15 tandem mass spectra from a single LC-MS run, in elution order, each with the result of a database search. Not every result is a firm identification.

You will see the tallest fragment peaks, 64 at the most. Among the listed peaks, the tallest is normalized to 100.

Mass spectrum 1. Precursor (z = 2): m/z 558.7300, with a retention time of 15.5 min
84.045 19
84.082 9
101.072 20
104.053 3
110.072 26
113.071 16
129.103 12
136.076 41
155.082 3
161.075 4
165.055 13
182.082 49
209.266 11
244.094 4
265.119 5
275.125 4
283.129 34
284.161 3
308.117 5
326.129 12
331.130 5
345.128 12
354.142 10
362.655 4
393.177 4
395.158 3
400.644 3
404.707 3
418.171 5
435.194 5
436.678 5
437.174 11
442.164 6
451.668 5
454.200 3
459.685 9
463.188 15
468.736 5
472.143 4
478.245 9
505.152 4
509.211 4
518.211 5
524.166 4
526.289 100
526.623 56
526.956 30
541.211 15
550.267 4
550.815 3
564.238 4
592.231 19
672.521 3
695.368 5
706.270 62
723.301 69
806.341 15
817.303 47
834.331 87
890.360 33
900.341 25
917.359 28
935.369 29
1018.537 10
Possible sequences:
  GMHHENQTY, probability 0.99
Mods: none | Explained intensity: 48% | Bond coverage: 6 of 8 | From protein: Tight junction protein 1 (TJP1, Q07157)
Peak labels: imm E-H2O = 84.045; imm Q = 101.072; imm M = 104.053; imm H = 110.072; imm Y = 136.076; a2+ = 161.075; y1+ = 182.082; internal EN = 244.094; y2-H2O+ = 265.119; internal HH = 275.125; y2+ = 283.129; b3-H2O+ = 308.117; b3+ = 326.129; b6-NH3++ = 345.128; y3-H2O+ = 393.177; a4+ = 435.194; b8-NH3++ = 459.685; b4+ = 463.188; internal HENQ = 509.211; internal HHEN = 518.211; a5+ = 564.238; b5+ = 592.231; b6+ = 706.270; a7+ = 806.341; b7-NH3+ = 817.303; b7+ = 834.331

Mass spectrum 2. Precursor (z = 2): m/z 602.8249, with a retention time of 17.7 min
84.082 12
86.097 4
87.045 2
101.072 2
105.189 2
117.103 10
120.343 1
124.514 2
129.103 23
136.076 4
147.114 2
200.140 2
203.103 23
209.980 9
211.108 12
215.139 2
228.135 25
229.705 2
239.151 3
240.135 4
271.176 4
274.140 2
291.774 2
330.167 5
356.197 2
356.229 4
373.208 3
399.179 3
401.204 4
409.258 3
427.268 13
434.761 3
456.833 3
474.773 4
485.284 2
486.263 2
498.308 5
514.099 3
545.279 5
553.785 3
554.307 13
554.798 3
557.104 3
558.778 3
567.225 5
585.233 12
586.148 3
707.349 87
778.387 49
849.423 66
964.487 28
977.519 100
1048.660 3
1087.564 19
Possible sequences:
  VQKAAPGSQRY, probability 0.90
Mods: none | Explained intensity: 67% | Bond coverage: 4 of 10 | From protein: Dolichyl-diphosphooligosaccharide--protein glycosyltransferase 48 kDa subunit (DDOST, P39656)
Peak labels: imm K-NH3 = 84.082; imm Q = 101.072; imm Y = 136.076; a2+ = 200.140; b2-NH3+ = 211.108; b2+ = 228.135; internal AAP = 240.135; internal KAA = 271.176; b3+ = 356.229; b4-H2O+ = 409.258; b4+ = 427.268; b5+ = 498.308; y6+ = 707.349; y7+ = 778.387; y8+ = 849.423; y9+ = 977.519; y10-H2O+ = 1087.564

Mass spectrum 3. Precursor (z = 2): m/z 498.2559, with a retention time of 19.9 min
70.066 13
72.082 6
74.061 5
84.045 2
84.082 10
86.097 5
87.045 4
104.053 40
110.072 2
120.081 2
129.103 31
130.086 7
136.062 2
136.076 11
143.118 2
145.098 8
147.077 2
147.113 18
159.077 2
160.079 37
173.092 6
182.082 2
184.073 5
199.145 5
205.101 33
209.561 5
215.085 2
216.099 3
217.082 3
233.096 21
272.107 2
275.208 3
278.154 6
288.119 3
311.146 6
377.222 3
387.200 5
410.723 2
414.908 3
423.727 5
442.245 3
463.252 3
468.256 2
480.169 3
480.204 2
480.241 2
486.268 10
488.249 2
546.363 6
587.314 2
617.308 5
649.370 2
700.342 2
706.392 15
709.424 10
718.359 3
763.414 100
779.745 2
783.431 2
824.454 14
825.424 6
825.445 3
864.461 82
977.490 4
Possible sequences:
  MTGGGSKVMK, probability 0.99
Mods: none | Explained intensity: 64% | Bond coverage: 7 of 9 | From protein: Structural maintenance of chromosomes protein 4 (SMC4, Q9NTJ3)
Peak labels: imm V = 72.082; imm T = 74.061; imm K-NH3 = 84.082; imm M = 104.053; y1-H2O+ = 129.103; y1-NH3+ = 130.086; y1+ = 147.113; internal TG = 159.077; a2+ = 205.101; b2-H2O+ = 215.085; internal TGG = 216.099; b2+ = 233.096; b3-H2O+ = 272.107; y2+ = 278.154; y3+ = 377.222; y9-H2O++ = 423.727; y6+ = 649.370; b8-H2O+ = 700.342; y7+ = 706.392; b8+ = 718.359; y8+ = 763.414; y9+ = 864.461

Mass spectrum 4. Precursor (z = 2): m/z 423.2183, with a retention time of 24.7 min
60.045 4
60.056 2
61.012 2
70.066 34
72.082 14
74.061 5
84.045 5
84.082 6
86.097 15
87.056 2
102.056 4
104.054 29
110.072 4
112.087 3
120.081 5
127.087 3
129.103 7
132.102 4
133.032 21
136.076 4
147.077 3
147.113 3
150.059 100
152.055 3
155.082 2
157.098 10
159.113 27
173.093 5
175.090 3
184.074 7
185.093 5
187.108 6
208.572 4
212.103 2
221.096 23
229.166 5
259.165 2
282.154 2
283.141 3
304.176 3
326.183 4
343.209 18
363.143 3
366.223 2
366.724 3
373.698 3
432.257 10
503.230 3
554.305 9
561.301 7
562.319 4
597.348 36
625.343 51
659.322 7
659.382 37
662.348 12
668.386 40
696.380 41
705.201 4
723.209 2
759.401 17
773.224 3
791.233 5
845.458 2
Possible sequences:
  SVRPGGAAM, probability 0.99
Mods: none | Explained intensity: 63% | Bond coverage: 5 of 8 | From protein: Rho guanine nucleotide exchange factor 11 (ARHGEF11, O15085)
Peak labels: a1+ = 60.045; imm P = 70.066; imm V = 72.082; imm M = 104.054; imm R-NH3 = 112.087; internal PG-CO = 127.087; y1+ = 150.059; internal PG = 155.082; a2+ = 159.113; b2+ = 187.108; internal PGG = 212.103; y2+ = 221.096; internal PGGA = 283.141; b3-NH3+ = 326.183; b3+ = 343.209; y6+ = 503.230; b6+ = 554.305; a7+ = 597.348; b7+ = 625.343; a8+ = 668.386; b8+ = 696.380

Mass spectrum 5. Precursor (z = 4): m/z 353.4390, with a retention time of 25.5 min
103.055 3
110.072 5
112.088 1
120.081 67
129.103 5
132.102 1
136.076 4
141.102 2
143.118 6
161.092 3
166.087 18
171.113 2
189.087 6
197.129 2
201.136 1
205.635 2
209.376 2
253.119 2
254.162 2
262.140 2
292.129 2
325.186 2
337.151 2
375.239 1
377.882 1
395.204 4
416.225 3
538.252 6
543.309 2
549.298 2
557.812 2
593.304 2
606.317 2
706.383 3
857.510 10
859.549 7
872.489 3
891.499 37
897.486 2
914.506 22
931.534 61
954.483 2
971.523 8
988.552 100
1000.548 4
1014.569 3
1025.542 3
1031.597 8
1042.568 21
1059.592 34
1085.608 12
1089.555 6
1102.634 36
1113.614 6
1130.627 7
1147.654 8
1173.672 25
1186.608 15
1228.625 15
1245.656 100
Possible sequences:
  RPRHLRDQADF, probability 0.99
Mods: none | Explained intensity: 55% | Bond coverage: 6 of 10 | From protein: Myosin-14 (MYH14, Q7Z406)
Peak labels: imm H = 110.072; imm R-NH3 = 112.088; imm F = 120.081; y1+ = 166.087; b3++ = 205.635; b2+ = 254.162; b7-NH3+ = 914.506; b7+ = 931.534; a8+ = 1031.597; b8-NH3+ = 1042.568; b8+ = 1059.592; a9+ = 1102.634; b9+ = 1130.627; b10-NH3+ = 1228.625; b10+ = 1245.656

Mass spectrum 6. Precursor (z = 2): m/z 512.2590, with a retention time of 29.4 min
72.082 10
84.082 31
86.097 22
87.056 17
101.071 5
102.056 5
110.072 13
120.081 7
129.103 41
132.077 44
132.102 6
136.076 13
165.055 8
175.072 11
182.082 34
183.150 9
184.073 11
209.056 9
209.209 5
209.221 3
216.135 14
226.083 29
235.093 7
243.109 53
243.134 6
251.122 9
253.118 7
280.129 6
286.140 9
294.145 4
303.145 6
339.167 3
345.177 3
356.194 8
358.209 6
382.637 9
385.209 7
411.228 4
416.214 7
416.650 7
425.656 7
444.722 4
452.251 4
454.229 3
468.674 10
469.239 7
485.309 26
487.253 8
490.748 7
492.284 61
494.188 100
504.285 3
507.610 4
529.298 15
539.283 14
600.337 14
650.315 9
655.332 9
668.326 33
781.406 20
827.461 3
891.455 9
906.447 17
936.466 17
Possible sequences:
  NQIESKAAY, probability 0.99
Mods: none | Explained intensity: 36% | Bond coverage: 6 of 8 | From protein: Ubiquitin carboxyl-terminal hydrolase 11 (USP11, P51784)
Peak labels: imm K-NH3 = 84.082; imm L/I = 86.097; a1+ = 87.056; imm Q = 101.071; imm E = 102.056; imm Y = 136.076; y1+ = 182.082; b2-NH3+ = 226.083; b2+ = 243.109; y2+ = 253.118; b3-NH3+ = 339.167; internal ESK = 345.177; b3+ = 356.194; internal SKAA = 358.209; internal ESKA = 416.214; y4+ = 452.251; y5+ = 539.283; y6-H2O+ = 650.315; y6+ = 668.326; y7+ = 781.406; y8-H2O+ = 891.455

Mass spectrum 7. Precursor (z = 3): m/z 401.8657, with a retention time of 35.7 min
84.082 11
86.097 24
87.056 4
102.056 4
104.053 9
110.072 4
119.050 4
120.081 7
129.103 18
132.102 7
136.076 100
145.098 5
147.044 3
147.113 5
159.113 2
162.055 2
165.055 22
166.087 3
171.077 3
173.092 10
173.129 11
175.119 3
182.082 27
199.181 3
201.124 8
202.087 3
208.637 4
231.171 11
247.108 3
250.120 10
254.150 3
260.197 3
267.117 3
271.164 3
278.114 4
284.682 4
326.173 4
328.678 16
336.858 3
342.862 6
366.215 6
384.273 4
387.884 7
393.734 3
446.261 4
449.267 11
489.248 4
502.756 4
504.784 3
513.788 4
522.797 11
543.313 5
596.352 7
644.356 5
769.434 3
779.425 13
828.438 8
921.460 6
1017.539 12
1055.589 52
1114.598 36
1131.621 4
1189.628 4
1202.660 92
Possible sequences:
  RVKEMYNTY, probability 0.99
Mods: none | Explained intensity: 25% | Bond coverage: 4 of 8 | From protein: Protein phosphatase EYA2 (EYA2, O00167)
Peak labels: imm K-NH3 = 84.082; imm N = 87.056; imm E = 102.056; imm M = 104.053; imm Y = 136.076; y1+ = 182.082; b3+ = 384.273; b8-H2O++ = 502.756; b5+ = 644.356; b7+ = 921.460

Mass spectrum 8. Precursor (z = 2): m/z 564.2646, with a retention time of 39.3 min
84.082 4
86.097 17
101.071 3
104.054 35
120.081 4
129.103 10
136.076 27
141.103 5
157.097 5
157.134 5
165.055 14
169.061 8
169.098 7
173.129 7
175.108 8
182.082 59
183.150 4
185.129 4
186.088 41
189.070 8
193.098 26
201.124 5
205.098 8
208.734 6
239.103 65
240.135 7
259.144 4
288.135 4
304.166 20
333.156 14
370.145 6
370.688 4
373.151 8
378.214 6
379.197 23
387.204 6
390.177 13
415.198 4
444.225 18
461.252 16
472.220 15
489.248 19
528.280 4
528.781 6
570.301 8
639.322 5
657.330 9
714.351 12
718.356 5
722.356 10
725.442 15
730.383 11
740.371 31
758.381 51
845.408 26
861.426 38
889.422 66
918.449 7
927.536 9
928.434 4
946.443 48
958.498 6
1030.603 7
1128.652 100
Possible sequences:
  ALRDNSTMGY, probability 0.90
Mods: none | Explained intensity: 48% | Bond coverage: 6 of 9
Peak labels: imm L/I = 86.097; imm M = 104.054; imm Y = 136.076; a2+ = 157.134; y1+ = 182.082; b2+ = 185.129; internal MG = 189.070; y2+ = 239.103; y3+ = 370.145; b7-H2O++ = 370.688; b5+ = 570.301; b6-H2O+ = 639.322; b6+ = 657.330; a7+ = 730.383; b7-H2O+ = 740.371; b7+ = 758.381; a8+ = 861.426; b8+ = 889.422; a9+ = 918.449; b9-H2O+ = 928.434; b9+ = 946.443

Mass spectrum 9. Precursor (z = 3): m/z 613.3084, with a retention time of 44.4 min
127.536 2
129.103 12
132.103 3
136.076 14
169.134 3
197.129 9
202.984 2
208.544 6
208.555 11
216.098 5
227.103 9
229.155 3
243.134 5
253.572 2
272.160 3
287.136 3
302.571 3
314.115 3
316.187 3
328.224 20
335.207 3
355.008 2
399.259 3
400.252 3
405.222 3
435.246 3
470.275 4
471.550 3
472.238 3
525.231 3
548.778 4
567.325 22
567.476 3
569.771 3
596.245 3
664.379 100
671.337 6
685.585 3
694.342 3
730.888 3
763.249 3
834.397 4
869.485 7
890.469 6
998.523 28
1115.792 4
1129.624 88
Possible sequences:
  ISEAAAQYNPEPPPPRT, probability 0.90
Mods: none | Explained intensity: 36% | Bond coverage: 7 of 16 | From protein: Calpain small subunit 1 (CAPNS1, P04632)
Peak labels: imm Y = 136.076; y4+ = 470.275; b5+ = 472.238; y5+ = 567.325; y6+ = 664.379; b7+ = 671.337; b8+ = 834.397; y8+ = 890.469

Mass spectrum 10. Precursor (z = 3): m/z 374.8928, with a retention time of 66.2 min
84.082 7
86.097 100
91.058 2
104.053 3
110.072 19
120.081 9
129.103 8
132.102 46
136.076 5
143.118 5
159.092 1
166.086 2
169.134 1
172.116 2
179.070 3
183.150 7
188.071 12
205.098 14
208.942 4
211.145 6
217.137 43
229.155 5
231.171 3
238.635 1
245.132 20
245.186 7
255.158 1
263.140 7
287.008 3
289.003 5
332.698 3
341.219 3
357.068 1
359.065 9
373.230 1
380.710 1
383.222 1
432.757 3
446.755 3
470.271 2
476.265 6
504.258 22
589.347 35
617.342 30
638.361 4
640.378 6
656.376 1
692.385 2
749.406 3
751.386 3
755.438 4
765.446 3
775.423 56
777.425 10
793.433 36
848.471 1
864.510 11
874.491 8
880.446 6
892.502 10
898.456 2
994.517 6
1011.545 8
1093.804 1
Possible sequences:
  HPRTSITVVL, probability 0.90
Mods: none | Explained intensity: 45% | Bond coverage: 4 of 9 | From protein: Exosome complex component RRP46 (EXOSC5, Q9NQT4)
Peak labels: imm L/I = 86.097; imm H = 110.072; y1+ = 132.102; y2+ = 231.171; b8++ = 446.755; internal PRTSIT = 656.376; b6+ = 692.385; b7-H2O+ = 775.423; b7+ = 793.433; a8+ = 864.510; b8-H2O+ = 874.491; b8+ = 892.502

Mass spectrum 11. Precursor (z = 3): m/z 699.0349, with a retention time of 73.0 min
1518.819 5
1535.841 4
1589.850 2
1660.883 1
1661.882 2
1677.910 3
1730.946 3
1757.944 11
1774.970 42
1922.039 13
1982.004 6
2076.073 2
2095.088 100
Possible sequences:
  (ac)-MFPAAPSPRTPGTGSRRGPL, probability 0.60
Peak labels: y15-NH3+ = 1518.819; y15+ = 1535.841; y16-NH3+ = 1589.850; y17-NH3+ = 1660.883; y17-NH3+ isotope = 1661.882; y17+ = 1677.910; y18-NH3+ = 1757.944; y18+ = 1774.970; y19+ = 1922.039; parent+ = 2095.088

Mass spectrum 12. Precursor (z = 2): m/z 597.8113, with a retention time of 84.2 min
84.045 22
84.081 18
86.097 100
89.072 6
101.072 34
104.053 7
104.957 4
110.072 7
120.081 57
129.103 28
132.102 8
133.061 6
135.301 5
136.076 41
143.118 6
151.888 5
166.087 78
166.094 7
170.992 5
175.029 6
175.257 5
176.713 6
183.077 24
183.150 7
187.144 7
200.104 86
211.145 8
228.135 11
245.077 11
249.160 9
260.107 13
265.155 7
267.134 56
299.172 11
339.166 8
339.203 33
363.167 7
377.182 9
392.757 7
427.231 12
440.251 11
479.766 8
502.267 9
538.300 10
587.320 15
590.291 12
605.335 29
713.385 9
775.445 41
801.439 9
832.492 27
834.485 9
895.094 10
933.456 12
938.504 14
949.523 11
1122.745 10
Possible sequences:
  AQVQYPLQTF, probability 0.99
Mods: none | Explained intensity: 64% | Bond coverage: 6 of 9 | From protein: Asparagine synthetase [glutamine-hydrolyzing] (ASNS, P08243)
Peak labels: imm Q-NH3 = 84.045; imm L/I = 86.097; imm Q = 101.072; imm F = 120.081; imm Y = 136.076; y1+ = 166.087; b2-NH3+ = 183.077; internal PL-CO = 183.150; b2+ = 200.104; internal PL = 211.145; internal QV = 228.135; y2+ = 267.134; b3+ = 299.172; internal PLQ = 339.203; y3-H2O+ = 377.182; b4+ = 427.231; internal PLQT = 440.251; internal QYPL = 502.267; y5-H2O+ = 587.320; b5+ = 590.291; y5+ = 605.335

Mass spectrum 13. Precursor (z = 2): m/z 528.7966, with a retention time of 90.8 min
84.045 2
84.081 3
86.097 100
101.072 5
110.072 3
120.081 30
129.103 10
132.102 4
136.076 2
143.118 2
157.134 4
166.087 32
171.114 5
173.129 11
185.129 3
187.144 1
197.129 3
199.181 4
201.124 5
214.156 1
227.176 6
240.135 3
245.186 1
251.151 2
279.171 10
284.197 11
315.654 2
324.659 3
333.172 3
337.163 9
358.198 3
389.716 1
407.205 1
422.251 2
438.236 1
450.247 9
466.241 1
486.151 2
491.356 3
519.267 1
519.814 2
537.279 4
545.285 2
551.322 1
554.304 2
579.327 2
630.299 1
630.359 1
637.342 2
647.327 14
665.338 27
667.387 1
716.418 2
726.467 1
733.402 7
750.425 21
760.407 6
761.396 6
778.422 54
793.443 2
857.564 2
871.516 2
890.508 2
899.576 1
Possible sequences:
  AQHLSQLLF, probability 0.99
Mods: none | Explained intensity: 79% | Bond coverage: 6 of 8 | From protein: HEAT repeat-containing protein 3 (HEATR3, Q7Z4Q2)
Peak labels: imm Q-NH3 = 84.045; imm L/I = 86.097; imm Q = 101.072; imm H = 110.072; imm F = 120.081; y1+ = 166.087; internal LS-CO = 173.129; internal LL-CO = 199.181; internal LS = 201.124; internal LL = 227.176; internal HL = 251.151; y2+ = 279.171; b6-NH3++ = 324.659; b6++ = 333.172; b3+ = 337.163; b7++ = 389.716; a4+ = 422.251; b4+ = 450.247; internal QHLS = 466.241; b5-H2O+ = 519.267; b5+ = 537.279; a6+ = 637.342; b6-H2O+ = 647.327; b6+ = 665.338; a7+ = 750.425; b7-H2O+ = 760.407; b7-NH3+ = 761.396; b7+ = 778.422

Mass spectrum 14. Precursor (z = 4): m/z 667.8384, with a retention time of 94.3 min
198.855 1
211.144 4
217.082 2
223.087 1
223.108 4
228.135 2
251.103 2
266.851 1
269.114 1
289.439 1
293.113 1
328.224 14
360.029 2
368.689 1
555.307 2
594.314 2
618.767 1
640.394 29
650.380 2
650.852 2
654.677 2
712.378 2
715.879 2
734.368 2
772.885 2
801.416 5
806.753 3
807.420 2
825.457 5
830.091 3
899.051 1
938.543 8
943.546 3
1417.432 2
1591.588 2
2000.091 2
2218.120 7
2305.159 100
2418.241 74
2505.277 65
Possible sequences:
  YSISQERFLDELEDEAKAARARA, probability 0.90
Mods: none | Explained intensity: 72% | Bond coverage: 8 of 22 | From protein: Cytochrome c oxidase assembly factor 3 homolog, mitochondrial (COA3, Q9Y2R0)
Peak labels: a2+ = 223.108; b2+ = 251.103; y11++ = 594.314; y12++ = 650.852; y14++ = 772.885; y21+++ = 806.753; y9+ = 943.546; y19+ = 2218.120; y20+ = 2305.159; y21+ = 2418.241; y22+ = 2505.277

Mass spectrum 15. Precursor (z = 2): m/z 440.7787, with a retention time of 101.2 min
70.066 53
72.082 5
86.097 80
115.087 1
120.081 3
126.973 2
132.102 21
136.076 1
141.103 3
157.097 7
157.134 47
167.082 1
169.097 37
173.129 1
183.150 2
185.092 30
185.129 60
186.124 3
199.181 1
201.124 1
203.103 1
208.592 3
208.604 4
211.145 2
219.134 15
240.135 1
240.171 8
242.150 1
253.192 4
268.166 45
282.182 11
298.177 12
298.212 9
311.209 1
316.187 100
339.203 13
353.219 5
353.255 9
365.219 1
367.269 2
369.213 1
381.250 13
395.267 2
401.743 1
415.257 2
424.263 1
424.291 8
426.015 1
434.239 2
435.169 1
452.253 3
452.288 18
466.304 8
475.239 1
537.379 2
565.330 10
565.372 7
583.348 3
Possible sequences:
  ALLPAVPSL, probability 0.99
Mods: none | Explained intensity: 86% | Bond coverage: 7 of 8 | From protein: Wilms tumor protein (WT1, P19544)
Peak labels: imm P = 70.066; imm V = 72.082; imm L/I = 86.097; y1+ = 132.102; internal PA-CO = 141.103; internal PS-CO = 157.097; a2+ = 157.134; internal PS-H2O = 167.082; internal PA = 169.097; internal LP-CO = 183.150; internal PS = 185.092; b2+ = 185.129; y2-H2O+ = 201.124; internal LP = 211.145; y2+ = 219.134; internal PAV = 268.166; internal LPA = 282.182; y3-H2O+ = 298.177; b3+ = 298.212; y3+ = 316.187; internal PAVP = 365.219; a4+ = 367.269; internal LPAV = 381.250; b4+ = 395.267; y4+ = 415.257; internal PAVPS = 452.253; b5+ = 466.304; a6+ = 537.379; y6-H2O+ = 565.330; b6+ = 565.372; y6+ = 583.348

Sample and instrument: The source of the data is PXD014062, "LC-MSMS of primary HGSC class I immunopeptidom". Organism(s): Homo sapiens. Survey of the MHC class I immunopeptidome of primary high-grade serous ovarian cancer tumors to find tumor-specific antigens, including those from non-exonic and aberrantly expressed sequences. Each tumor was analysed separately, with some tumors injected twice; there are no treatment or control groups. No enzymatic digestion preceded the measurement of these peptides. The instrument in this experiment was Q Exactive HF.